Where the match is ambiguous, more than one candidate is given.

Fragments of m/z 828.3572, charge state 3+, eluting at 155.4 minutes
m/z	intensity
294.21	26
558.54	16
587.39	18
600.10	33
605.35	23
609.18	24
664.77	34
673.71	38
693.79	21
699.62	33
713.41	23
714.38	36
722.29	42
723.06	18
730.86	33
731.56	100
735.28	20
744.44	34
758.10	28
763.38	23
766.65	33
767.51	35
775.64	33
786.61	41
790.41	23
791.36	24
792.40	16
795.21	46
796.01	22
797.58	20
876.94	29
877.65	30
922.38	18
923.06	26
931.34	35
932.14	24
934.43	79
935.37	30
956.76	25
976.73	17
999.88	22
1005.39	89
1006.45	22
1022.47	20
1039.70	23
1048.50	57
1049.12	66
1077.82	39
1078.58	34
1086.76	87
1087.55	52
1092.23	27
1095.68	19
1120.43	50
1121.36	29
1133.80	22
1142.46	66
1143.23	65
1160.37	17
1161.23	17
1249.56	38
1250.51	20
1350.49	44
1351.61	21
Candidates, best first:
1. QATSPHWSTHTEDAGYC[Carbamidomethyl]MEFK [0.99]
Modified residues: carbamidomethylation on C17
Calculated mass: 2482.0318 Da
Precursor error: +7.2 ppm
Share of listed intensity explained: 45%
Cleavages seen: 13 of 20
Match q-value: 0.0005
Protein: Somatomedin-B and thrombospondin type-1 domain-containing protein (SBSPON, Q8IVN8)
Neutral mass: 2482.050 Da
Order not fixed by the main ion series: Q1-A2, W7-T9, G15-Y16, C17-E19, F20-K21
Fragment assignments:
294.21	26	y2
558.54	16	?
587.39	18	?
600.10	33	?
605.35	23	b6-NH3
609.18	24	?
664.77	34	?
673.71	38	?
693.79	21	?
699.62	33	y17 3+
713.41	23	?
714.38	36	y5
722.29	42	?
723.06	18	?
730.86	33	b19 3+ or b13-H2O 2+
731.56	100	?
735.28	20	y12-H2O 2+
744.44	34	y12 2+
758.10	28	?
763.38	23	?
766.65	33	?
767.51	35	?
775.64	33	b14 2+
786.61	41	?
790.41	23	b7-H2O
791.36	24	b7-NH3
792.40	16	b7-NH3 iso1
795.21	46	?
796.01	22	?
797.58	20	?
876.94	29	?
877.65	30	?
922.38	18	y15-H2O 2+
923.06	26	?
931.34	35	y15 2+
932.14	24	?
934.43	79	y7
935.37	30	y7 iso1
956.76	25	?
976.73	17	?
999.88	22	y16 2+
1005.39	89	y8
1006.45	22	y8 iso1
1022.47	20	?
1039.70	23	?
1048.50	57	y17 2+
1049.12	66	?
1077.82	39	?
1078.58	34	?
1086.76	87	?
1087.55	52	?
1092.23	27	y18 2+
1095.68	19	b19 2+
1120.43	50	y9
1121.36	29	y9 iso1
1133.80	22	?
1142.46	66	y19 2+
1143.23	65	?
1160.37	17	?
1161.23	17	?
1249.56	38	y10
1250.51	20	y10 iso1
1350.49	44	y11
1351.61	21	y11 iso1

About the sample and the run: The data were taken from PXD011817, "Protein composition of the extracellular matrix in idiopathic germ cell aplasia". Taxonomy: Homo sapiens. Recorded for this sample: material: testis decellularized extracellular matrix; clinical group: idiopathic non-obstructive azoospermia; extract: urea/thiourea/CHAPS/Zwittergent solubilized ECM proteins, tryptic FASP digest. Peptides were produced with trypsin as the protease. For these measurements the instrument was LTQ Orbitrap. Low-resolution MS/MS; allow 0.5 m/z on fragment masses.